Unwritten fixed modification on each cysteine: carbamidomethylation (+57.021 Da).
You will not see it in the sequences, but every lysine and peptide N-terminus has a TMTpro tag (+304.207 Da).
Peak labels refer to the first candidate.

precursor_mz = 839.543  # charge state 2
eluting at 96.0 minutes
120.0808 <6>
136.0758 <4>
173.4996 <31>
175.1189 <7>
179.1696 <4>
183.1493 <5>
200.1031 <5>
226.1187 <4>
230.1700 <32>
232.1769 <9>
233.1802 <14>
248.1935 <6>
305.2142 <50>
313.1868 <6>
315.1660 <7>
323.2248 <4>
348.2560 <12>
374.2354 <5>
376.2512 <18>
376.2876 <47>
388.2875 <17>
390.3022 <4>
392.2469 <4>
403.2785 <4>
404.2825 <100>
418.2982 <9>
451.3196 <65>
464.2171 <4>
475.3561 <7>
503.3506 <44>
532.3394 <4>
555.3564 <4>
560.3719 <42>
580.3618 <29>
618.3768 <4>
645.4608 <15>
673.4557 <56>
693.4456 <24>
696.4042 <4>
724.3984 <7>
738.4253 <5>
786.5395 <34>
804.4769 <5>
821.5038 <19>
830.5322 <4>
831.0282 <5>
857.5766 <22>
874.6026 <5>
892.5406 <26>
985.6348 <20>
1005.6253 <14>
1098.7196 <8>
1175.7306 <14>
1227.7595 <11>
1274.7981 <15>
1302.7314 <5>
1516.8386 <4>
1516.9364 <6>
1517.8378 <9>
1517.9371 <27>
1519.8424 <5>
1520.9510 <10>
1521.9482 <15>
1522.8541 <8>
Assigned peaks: 451.3196 y1 +K | 580.3618 y2 +E | 693.4456 y3 +L | 821.5038 y4 +Q | 892.5406 y5 +A | 1005.6253 y6 +L | 1175.7306 y8 +GL | 1274.7981 y9 +V | 404.2825 b1 +V | 503.3506 b2 +V | 560.3719 b3 +G | 673.4557 b4 +L | 786.5395 b5 +L | 857.5766 b6 +A | 985.6348 b7 +Q | 1098.7196 b8 +L | 1227.7595 b9 +E | 804.4769 y4-NH3 | 376.2876 a1 | 475.3561 a2 | 645.4608 a4 | 830.5322 prec-H2O^2 | 831.0282 prec-NH3^2 | 200.1031 internal-AQ | 313.1868 internal-LAQ | 305.2142 cleaved tag
Putative IDs: {"VVGLLAQLEK": "very high"}
PTMs: only the fixed ones | Calculated monoisotopic mass: 1677.0686 Da | Backbone bonds with an ion: 9 of 9 | Precursor neutral mass: 1677.071 Da | Order not shown by the fragments: none

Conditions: Source species: Rattus norvegicus. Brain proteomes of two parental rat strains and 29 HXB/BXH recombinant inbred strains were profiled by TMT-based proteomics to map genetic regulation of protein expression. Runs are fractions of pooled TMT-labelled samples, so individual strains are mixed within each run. Sample conditions: material: whole brain. The protease used was trypsin. These are HCD spectra acquired on Orbitrap Fusion.